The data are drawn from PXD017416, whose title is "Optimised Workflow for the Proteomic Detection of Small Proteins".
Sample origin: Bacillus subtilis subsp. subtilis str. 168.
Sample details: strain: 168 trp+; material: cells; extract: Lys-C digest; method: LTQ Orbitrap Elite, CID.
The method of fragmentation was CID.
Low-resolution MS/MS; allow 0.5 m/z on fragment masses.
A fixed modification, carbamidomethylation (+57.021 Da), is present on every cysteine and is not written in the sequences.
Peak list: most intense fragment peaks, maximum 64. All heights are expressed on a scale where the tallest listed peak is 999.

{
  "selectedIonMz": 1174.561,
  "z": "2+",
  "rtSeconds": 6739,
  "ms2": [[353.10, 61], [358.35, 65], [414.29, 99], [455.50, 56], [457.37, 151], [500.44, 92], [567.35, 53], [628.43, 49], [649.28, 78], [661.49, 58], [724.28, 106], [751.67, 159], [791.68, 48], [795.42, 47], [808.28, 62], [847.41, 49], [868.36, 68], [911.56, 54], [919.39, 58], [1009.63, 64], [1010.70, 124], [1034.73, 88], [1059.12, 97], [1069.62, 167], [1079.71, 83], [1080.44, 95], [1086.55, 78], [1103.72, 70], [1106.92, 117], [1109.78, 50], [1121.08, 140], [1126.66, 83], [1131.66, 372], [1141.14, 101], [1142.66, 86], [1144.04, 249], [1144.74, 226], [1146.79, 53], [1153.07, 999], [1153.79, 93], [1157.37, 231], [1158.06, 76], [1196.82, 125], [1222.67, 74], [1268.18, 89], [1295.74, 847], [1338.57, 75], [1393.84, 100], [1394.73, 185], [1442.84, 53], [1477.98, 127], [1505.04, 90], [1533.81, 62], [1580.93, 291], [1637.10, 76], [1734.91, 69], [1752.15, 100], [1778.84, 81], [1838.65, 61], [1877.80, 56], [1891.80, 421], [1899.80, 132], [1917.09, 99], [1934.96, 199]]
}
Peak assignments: 414.29 [y4], 628.43 [y6], 791.68 [y7], 808.28 [b7-NH3], 1059.12 [y18^2+], 1069.62 [y9], 1295.74 [y11], 1394.73 [y12 or b12], 1580.93 [y14], 1917.09 [b16-H2O], 1934.96 [b16]
Top candidate: (carb)-TSYNMKGEVPEDYYTIPLGK, 0.70; TSYNMK(carb)GEVPEDYYTIPLGK, 0.20
These differ only in where the modification sits.
Taxon: Bacillus subtilis; Measured neutral mass: 2347.107 Da